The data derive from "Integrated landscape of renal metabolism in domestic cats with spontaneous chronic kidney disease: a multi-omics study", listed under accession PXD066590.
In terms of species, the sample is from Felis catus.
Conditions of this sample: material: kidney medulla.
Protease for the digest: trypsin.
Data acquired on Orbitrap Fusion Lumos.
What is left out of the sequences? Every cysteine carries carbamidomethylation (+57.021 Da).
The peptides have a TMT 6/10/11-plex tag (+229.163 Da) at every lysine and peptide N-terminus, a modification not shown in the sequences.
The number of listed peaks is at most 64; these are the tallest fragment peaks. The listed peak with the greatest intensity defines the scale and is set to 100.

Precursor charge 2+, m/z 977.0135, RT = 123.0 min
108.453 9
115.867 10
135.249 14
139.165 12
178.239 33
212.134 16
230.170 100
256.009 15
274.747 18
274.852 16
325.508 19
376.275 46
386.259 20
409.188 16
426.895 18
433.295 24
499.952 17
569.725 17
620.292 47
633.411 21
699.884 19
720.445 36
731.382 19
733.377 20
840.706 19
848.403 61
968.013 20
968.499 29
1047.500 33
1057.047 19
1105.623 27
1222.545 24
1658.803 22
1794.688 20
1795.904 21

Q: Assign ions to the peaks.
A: y_1 +K (376.275), y_2 +G (433.295), y_4 +SL (633.411), y_5 +S (720.445), y_8 +QAW (1105.623), b_3 +CTE (620.292), b_4 +L (733.377), b_5 +D (848.403), b_7 +QA (1047.500), prec-H2O++ (968.013), prec-NH3++ (968.499), tag ion (230.170)

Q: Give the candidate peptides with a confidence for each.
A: CTELDQAWSSLGK [99%]

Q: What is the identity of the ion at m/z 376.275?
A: m/z: 376.275 | Ion: y_1 | Description: the last residue (K), charge 1+

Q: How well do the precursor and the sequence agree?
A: m/z calculated: 977.0112. Resulting error: +2.3 ppm.

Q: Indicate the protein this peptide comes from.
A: Spectrin alpha, non-erythrocytic 1 (SPTAN1, A0ABI8AFI9), residues 1314 to 1326.

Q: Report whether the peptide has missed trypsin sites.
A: Zero missed sites.